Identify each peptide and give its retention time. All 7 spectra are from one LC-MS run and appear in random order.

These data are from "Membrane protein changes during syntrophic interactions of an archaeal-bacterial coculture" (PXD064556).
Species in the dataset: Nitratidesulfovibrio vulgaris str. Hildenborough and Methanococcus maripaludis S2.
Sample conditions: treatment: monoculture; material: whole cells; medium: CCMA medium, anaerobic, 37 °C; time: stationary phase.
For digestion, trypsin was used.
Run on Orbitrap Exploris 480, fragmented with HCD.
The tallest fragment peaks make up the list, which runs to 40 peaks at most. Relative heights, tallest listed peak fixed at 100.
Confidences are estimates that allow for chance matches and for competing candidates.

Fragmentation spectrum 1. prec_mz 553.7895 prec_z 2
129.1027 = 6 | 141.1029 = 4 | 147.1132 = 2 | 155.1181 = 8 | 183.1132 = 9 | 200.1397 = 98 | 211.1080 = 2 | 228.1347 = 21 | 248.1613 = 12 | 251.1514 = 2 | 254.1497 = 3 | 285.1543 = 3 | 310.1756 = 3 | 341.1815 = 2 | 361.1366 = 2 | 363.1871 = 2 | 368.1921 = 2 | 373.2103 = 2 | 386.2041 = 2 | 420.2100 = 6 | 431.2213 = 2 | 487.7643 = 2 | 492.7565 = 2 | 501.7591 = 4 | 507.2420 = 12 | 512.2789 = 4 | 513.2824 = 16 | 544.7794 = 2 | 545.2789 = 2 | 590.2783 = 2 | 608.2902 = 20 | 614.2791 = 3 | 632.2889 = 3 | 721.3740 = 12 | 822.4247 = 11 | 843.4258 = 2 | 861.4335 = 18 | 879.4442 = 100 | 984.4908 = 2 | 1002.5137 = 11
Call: NIGTLTSGDTK (0.99)
Fragment assignments: y1-H2O at 129.1027 | y1 at 147.1132 | a2 at 200.1397 | b2-NH3 at 211.1080 | b2 at 228.1347 | y2 at 248.1613 | b3 at 285.1543 | TSGD internal at 361.1366 | y3 at 363.1871 | b4-H2O at 368.1921 | GTLT internal at 373.2103 | b4 at 386.2041 | y4 at 420.2100 | y9-H2O(2+) at 431.2213 | y10-H2O(2+) at 487.7643 | y5 at 507.2420 | precursor-H2O(2+) at 544.7794 | precursor-NH3(2+) at 545.2789 | y6-H2O at 590.2783 | y6 at 608.2902 | y7 at 721.3740 | y8 at 822.4247 | y9-H2O at 861.4335 | y9 at 879.4442
Retention time: 14.3 min

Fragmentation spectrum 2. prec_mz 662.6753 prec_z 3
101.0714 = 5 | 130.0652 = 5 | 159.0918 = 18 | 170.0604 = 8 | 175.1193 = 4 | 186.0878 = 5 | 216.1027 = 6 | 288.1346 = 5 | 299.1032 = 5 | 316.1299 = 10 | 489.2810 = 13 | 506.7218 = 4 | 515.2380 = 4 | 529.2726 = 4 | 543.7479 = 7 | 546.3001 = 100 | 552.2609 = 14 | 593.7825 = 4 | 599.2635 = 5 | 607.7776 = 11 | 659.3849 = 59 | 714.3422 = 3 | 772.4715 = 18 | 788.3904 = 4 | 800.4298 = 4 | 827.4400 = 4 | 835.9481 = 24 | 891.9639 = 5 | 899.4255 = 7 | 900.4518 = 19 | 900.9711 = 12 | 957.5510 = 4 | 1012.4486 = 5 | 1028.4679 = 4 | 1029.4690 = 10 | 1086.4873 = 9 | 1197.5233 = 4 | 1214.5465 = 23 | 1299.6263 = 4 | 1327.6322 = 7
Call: WEAERDLEGQLLGGSGLR (0.99)
Fragment assignments: Q immonium at 101.0714 | W immonium at 159.0918 | y1 at 175.1193 | GQ internal at 186.0878 | a2 at 288.1346 | b2 at 316.1299 | y5 at 489.2810 | b8-NH3(2+) at 506.7218 | b8(2+) at 515.2380 | y6-NH3 at 529.2726 | b9(2+) at 543.7479 | y6 at 546.3001 | b10-NH3(2+) at 599.2635 | b10(2+) at 607.7776 | y7 at 659.3849 | y8 at 772.4715 | y15(2+) at 800.4298 | y16-NH3(2+) at 827.4400 | y16(2+) at 835.9481 | y17-NH3(2+) at 891.9639 | y10 at 957.5510 | b8-NH3 at 1012.4486 | b8 at 1029.4690 | b9 at 1086.4873 | b10-NH3 at 1197.5233 | b10 at 1214.5465 | b11 at 1327.6322
Retention time: 32.5 min

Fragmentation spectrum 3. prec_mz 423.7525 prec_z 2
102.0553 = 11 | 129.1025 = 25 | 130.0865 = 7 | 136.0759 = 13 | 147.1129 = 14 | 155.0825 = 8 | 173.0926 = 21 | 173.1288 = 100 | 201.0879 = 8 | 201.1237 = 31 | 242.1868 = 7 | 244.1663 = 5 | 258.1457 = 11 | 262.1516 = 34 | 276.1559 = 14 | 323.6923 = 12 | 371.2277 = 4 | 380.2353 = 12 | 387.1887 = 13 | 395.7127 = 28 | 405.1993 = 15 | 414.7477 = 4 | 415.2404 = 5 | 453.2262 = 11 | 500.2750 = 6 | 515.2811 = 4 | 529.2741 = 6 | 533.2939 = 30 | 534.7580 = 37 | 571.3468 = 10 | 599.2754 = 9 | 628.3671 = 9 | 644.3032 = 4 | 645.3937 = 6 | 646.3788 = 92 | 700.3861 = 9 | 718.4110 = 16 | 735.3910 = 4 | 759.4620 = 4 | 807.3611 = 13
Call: SLLKEEK (0.99)
Fragment assignments: E immonium at 102.0553 | y1-H2O at 129.1025 | y1-NH3 at 130.0865 | y1 at 147.1129 | a2 at 173.1288 | b2 at 201.1237 | LK internal at 242.1868 | y2-H2O at 258.1457 | y2 at 276.1559 | y5(2+) at 323.6923 | y6-H2O(2+) at 371.2277 | y6(2+) at 380.2353 | y3-H2O at 387.1887 | y3 at 405.1993 | precursor-H2O(2+) at 414.7477 | precursor-NH3(2+) at 415.2404 | LKEE internal at 500.2750 | y4-H2O at 515.2811 | y4 at 533.2939 | b5 at 571.3468 | y5-H2O at 628.3671 | y5 at 646.3788 | b6 at 700.3861 | y6 at 759.4620
Retention time: 9.0 min

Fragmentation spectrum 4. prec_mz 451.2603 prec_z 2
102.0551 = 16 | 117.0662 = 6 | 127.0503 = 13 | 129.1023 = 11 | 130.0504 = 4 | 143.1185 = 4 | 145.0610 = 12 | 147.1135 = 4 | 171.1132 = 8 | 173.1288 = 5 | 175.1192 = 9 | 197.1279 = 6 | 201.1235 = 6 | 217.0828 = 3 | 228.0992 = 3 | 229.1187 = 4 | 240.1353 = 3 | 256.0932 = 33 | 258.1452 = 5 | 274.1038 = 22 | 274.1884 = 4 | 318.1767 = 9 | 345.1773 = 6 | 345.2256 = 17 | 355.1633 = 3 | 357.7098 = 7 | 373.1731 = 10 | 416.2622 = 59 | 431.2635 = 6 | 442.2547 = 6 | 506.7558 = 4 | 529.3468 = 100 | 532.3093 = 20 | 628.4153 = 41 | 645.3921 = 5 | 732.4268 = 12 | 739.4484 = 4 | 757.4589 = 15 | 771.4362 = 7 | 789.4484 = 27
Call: GSEVLAAVR (0.99)
Fragment assignments: E immonium at 102.0551 | a2 at 117.0662 | b2-H2O at 127.0503 | AV-CO internal at 143.1185 | b2 at 145.0610 | AV internal at 171.1132 | y1 at 175.1192 | EV-CO internal at 201.1235 | SE internal at 217.0828 | EV internal at 229.1187 | b3-H2O at 256.0932 | b3 at 274.1038 | y2 at 274.1884 | a4 at 345.1773 | y3 at 345.2256 | b4-H2O at 355.1633 | b4 at 373.1731 | y4 at 416.2622 | precursor-H2O(2+) at 442.2547 | y5 at 529.3468 | y6 at 628.4153 | y7-H2O at 739.4484 | y7 at 757.4589
Retention time: 17.6 min

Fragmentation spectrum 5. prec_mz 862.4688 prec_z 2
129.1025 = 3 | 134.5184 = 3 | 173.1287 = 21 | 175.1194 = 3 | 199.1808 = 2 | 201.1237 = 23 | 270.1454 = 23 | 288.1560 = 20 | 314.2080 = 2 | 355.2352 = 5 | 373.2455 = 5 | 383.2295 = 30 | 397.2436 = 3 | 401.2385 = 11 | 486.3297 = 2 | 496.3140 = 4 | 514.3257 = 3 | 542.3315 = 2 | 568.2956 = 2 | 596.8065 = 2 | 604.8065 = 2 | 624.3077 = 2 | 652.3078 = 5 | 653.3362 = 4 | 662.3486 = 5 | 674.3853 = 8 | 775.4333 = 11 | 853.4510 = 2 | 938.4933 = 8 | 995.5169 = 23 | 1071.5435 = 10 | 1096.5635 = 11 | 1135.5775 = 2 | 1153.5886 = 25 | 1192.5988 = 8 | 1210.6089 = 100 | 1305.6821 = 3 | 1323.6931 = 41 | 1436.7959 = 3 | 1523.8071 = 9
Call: TVSIIGGTGYTGSELLR (0.99)
Fragment assignments: a2 at 173.1287 | y1 at 175.1194 | b2 at 201.1237 | b3-H2O at 270.1454 | b3 at 288.1560 | SII internal at 314.2080 | a4 at 373.2455 | b4-H2O at 383.2295 | b4 at 401.2385 | a5 at 486.3297 | b5-H2O at 496.3140 | b5 at 514.3257 | y11-H2O(2+) at 568.2956 | y12-H2O(2+) at 596.8065 | y13(2+) at 662.3486 | y6 at 674.3853 | y7 at 775.4333 | y8 at 938.4933 | y9 at 995.5169 | y10 at 1096.5635 | y11-H2O at 1135.5775 | y11 at 1153.5886 | y12-H2O at 1192.5988 | y12 at 1210.6089 | y13-H2O at 1305.6821 | y13 at 1323.6931 | y15 at 1523.8071
Retention time: 32.2 min

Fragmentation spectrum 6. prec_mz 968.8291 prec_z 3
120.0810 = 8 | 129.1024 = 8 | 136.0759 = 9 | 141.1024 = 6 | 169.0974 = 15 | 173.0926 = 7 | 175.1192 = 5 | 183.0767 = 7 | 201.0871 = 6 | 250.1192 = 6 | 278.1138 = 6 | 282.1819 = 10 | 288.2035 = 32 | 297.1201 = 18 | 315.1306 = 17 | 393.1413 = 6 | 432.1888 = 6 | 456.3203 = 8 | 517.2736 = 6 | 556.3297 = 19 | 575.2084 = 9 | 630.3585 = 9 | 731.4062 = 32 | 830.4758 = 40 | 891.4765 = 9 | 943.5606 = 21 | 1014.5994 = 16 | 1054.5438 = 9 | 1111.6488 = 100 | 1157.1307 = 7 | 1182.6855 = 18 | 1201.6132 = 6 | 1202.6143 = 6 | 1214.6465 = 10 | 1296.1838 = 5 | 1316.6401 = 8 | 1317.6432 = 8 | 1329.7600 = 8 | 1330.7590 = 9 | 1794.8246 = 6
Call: EANYDFYKIDKGMFAPAIVTINDLR (0.99)
Fragment assignments: F immonium at 120.0810 | Y immonium at 136.0759 | AP-CO internal at 141.1024 | AP internal at 169.0974 | a2 at 173.0926 | y1 at 175.1192 | b2-H2O at 183.0767 | b2 at 201.0871 | NY-CO internal at 250.1192 | NY internal at 278.1138 | PAI internal at 282.1819 | y2 at 288.2035 | b3-H2O at 297.1201 | b3 at 315.1306 | NYD internal at 393.1413 | DKGM internal at 432.1888 | y4 at 517.2736 | y10(2+) at 556.3297 | b5-H2O at 575.2084 | y5 at 630.3585 | y6 at 731.4062 | y7 at 830.4758 | y8 at 943.5606 | y9 at 1014.5994 | y10 at 1111.6488 | y11 at 1182.6855 | y12 at 1329.7600 | y12 isotope at 1330.7590
Retention time: 42.2 min

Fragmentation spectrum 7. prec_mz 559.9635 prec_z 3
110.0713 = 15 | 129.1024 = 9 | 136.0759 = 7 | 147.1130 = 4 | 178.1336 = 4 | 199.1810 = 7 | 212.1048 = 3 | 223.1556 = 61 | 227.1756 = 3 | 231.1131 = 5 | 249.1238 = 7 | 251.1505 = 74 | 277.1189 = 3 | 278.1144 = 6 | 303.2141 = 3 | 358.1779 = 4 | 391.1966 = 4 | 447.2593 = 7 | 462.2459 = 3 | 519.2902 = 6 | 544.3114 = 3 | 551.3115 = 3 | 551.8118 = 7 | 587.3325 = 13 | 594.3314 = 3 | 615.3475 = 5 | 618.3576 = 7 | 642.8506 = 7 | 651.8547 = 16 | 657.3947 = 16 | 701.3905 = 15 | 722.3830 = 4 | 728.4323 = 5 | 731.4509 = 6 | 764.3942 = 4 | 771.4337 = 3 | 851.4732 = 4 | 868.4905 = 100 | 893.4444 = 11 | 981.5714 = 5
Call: EFVEANEKIVSEKR (0.90)
Fragment assignments: a2 at 249.1238 | b2 at 277.1189 | y2 at 303.2141 | b3-H2O at 358.1779 | y4 at 519.2902 | y9(2+) at 551.8118 | y10(2+) at 587.3325 | y5 at 618.3576 | y11-H2O(2+) at 642.8506 | y11(2+) at 651.8547 | y12(2+) at 701.3905 | y6 at 731.4509
Probably co-isolated: HLPNPLTAQK, 2+, precursor 559.82. Ions: y1 at 147.1130 | b2 at 251.1505 | y4 at 447.2593 | b4 at 462.2459 | y6 at 657.3947 | y7 at 771.4337 | y8 at 868.4905 | y9 at 981.5714
Retention time: 15.6 min